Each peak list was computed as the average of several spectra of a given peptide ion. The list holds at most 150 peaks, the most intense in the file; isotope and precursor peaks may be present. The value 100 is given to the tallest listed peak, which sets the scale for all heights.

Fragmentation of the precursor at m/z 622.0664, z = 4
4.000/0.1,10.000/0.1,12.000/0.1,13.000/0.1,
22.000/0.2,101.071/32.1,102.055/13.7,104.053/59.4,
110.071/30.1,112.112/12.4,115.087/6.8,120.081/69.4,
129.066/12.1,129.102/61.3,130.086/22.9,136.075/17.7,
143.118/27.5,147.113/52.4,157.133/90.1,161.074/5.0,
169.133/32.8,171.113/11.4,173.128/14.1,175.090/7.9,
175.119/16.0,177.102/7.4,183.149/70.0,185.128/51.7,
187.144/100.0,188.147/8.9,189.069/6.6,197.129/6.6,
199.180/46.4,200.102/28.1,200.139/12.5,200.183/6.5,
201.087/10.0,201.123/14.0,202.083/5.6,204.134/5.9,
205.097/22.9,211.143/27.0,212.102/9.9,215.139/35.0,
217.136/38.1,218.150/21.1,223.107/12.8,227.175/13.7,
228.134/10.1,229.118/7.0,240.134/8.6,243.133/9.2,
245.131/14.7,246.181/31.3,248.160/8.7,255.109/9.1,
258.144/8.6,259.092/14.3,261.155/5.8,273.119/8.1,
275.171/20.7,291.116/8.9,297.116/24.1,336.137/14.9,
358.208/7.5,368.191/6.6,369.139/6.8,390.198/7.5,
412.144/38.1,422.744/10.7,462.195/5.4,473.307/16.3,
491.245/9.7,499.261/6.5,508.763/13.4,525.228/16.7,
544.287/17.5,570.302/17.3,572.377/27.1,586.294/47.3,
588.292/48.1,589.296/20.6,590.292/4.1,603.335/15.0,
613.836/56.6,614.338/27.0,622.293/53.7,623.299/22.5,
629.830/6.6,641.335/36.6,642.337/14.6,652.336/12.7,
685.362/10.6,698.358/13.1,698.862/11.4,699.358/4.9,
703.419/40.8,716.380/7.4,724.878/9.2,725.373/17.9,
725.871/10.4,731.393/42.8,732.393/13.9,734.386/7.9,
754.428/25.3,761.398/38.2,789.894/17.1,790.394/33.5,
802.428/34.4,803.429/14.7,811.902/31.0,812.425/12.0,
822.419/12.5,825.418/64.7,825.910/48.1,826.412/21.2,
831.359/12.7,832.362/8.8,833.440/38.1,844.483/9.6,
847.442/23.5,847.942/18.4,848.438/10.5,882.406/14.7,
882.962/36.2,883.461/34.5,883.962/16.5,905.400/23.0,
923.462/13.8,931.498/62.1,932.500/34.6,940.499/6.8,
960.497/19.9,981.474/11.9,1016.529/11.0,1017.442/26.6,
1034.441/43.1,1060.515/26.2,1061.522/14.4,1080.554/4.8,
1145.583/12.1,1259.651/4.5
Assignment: FGMAGGSIAANIHLEGDKKPMQGR
Confidence: 99%
Monoisotopic mass: 2484.2366 Da; Protein: AsmA family protein YhjG (yhjG, P37645); Protein positions: 453-476; Organism: Escherichia coli; Stretches of unproven order: F1-G2, A4-I8, A10-I12, G16-D17, M21-G23
What each peak is: imm F (120.081), imm M (104.053), y5+ (588.292), y16++ (882.962), y16++ iso1 (883.461), imm Q (101.071), imm H (110.071), y15++ (847.442), b2+ (205.097), y5+ iso1 (589.296), y15++ iso1 (847.942), y16++ iso2 (883.962), y1+ (175.119), b3+ (336.137), imm E (102.055), y9++ (508.763), y12++ (698.358), y10+ (1145.583), y12++ iso1 (698.862), y9+ (1016.529), y7++ (422.744), y15++ iso2 (848.438), y4+ (491.245), y7+ (844.483), a2+ (177.102), y6+ (716.380), y11++ (629.830), y12++ iso2 (699.358), y5+ iso2 (590.292)

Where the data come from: organism=Escherichia coli. The spectra were recorded with HCD fragmentation.